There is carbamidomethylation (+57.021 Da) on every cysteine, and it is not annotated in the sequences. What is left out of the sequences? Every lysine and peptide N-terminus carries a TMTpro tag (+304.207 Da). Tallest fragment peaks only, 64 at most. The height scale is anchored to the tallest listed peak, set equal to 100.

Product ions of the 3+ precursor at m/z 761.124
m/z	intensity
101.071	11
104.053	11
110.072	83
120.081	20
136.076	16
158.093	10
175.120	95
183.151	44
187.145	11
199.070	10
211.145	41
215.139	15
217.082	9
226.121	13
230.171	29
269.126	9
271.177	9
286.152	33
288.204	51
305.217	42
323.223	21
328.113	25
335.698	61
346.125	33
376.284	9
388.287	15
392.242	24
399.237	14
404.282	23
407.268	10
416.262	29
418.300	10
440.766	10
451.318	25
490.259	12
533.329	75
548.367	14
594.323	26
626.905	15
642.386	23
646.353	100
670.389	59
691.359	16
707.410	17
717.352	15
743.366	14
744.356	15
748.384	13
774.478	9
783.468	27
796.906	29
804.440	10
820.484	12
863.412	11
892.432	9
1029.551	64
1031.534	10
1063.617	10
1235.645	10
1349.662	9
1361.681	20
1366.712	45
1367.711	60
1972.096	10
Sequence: SAMLLKPQLGLGAMSR (confident, 99%)
Formula: C88[13C]14H179N23[15N]4O26S2
Calculated monoisotopic mass: 2280.3307 Da
Backbone bonds with an ion: 8 of 15
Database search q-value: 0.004
Protein match: Microtubule-associated tumor suppressor candidate 2 homolog (Mtus2, Q3UHD3)
Measured neutral mass: 2280.350 Da
Residues the ladder does not order: A2-M3, P7-Q8, G10-S15
Peak annotations:
- 101.071: Q immonium
- 104.053: M immonium
- 158.093: y1-NH3
- 175.120: y1
- 305.217: tag ion
- 392.242: b1
- 594.323: b3
- 626.905: b6^2
- 691.359: y7
- 707.410: b4
- 804.440: y8
- 820.484: b5
- 1029.551: y10

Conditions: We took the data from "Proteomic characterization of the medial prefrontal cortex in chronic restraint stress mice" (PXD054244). The sample was obtained from Mus musculus. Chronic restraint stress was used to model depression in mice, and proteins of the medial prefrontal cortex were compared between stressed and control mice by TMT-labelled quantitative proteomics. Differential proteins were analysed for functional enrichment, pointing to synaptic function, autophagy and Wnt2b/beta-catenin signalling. Sample details: material: medial prefrontal cortex. The proteins underwent trypsin digestion. The instrument was Orbitrap Fusion Lumos.